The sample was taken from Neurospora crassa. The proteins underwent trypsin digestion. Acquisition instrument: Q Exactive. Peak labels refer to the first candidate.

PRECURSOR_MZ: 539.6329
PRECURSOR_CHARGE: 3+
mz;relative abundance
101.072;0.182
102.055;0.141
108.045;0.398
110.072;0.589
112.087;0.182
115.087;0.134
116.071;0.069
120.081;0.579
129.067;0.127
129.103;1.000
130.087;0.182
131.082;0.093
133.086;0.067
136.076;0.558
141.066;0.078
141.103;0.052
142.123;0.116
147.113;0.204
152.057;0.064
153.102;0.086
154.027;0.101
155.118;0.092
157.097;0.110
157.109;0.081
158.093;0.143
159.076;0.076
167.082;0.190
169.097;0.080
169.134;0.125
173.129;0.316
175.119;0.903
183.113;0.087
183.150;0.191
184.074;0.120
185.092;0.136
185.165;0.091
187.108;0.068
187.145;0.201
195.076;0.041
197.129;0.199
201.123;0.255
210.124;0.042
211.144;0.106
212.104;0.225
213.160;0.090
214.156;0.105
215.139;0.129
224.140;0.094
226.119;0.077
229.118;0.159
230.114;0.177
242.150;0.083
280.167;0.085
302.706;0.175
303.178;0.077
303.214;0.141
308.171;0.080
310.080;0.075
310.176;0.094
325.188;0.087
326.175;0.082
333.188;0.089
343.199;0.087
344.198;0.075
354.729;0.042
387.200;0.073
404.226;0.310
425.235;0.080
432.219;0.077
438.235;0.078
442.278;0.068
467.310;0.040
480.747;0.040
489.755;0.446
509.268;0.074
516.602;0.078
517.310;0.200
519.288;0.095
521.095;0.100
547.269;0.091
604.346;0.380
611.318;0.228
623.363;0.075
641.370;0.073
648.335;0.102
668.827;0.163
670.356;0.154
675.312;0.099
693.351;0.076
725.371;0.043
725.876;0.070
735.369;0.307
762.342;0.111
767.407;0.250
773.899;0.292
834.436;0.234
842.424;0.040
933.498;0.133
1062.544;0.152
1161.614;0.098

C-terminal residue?
Arginine, R.

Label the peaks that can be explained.
175.119 y1 | 303.214 y2 | 519.288 y4 | 648.335 y5 | 735.369 y6 | 834.436 y7 | 933.498 y8 | 1062.544 y9 | 1161.614 y10 | 215.139 b2 | 343.199 b3 | 157.109 y1-H2O | 158.093 y1-NH3 | 197.129 b2-H2O | 325.188 b3-H2O | 326.175 b3-NH3 | 187.145 a2 | 101.072 imm. Q | 102.055 imm. E | 112.087 imm. R-NH3

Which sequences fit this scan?
1) ITQIVEVVSESEKR, probability 99%

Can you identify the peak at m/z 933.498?
m/z 933.498 is identified as y8, representing the last 8 residues (VVSESEKR), charge 1+.

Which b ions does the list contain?
b2 and b3.